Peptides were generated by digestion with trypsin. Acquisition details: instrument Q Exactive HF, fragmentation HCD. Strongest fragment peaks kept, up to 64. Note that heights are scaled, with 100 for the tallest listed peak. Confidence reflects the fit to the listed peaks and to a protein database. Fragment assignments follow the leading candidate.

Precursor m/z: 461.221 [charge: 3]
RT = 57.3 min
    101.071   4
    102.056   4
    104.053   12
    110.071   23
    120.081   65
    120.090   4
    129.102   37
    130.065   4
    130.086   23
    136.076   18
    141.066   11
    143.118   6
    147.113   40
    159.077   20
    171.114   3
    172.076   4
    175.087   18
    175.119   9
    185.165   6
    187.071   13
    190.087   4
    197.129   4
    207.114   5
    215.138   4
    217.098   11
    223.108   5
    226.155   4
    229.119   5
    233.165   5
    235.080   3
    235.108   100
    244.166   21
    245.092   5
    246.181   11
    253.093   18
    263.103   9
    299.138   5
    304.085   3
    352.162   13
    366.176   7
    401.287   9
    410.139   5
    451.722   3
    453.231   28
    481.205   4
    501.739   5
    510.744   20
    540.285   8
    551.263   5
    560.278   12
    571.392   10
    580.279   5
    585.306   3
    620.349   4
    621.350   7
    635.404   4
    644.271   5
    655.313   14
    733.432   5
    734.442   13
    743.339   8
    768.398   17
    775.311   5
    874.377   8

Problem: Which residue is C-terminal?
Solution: Lysine (K).

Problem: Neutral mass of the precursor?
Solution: Subtract 1.00728 from the m/z and multiply the result by 3: 1380.641 Da.

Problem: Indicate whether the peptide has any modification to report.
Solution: No reportable modification.

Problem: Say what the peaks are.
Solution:
y1 +K 147.11
y2 +V 246.18
y4 +YM 540.29
y5 +D 655.31
y6 +I 768.40
y7++ +H 453.23
y8++ +D 510.74
y9++ +V 560.28
b2 +DF 263.10
y1-H2O 129.10
y1-NH3 130.09
y8-H2O++ 501.74
b2-H2O 245.09
a2 235.11
internal-ID 229.12
internal-DH 253.09
internal-VDH 352.16
internal-DHI 366.18
internal-DYM 410.14
internal-DHID 481.21
immonium M 104.05
immonium H 110.07
immonium F 120.08
immonium Y 136.08

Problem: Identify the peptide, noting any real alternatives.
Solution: DFVDHIDYMVK [0.99]

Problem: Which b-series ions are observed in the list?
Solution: b2.

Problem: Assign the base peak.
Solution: m/z 235.108 is a2: the first 2 residues (DF), charge 1+, minus CO.

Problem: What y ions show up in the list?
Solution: y1, y2, y4, y5, y6, y7, y8 and y9.

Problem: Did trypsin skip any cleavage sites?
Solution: Zero.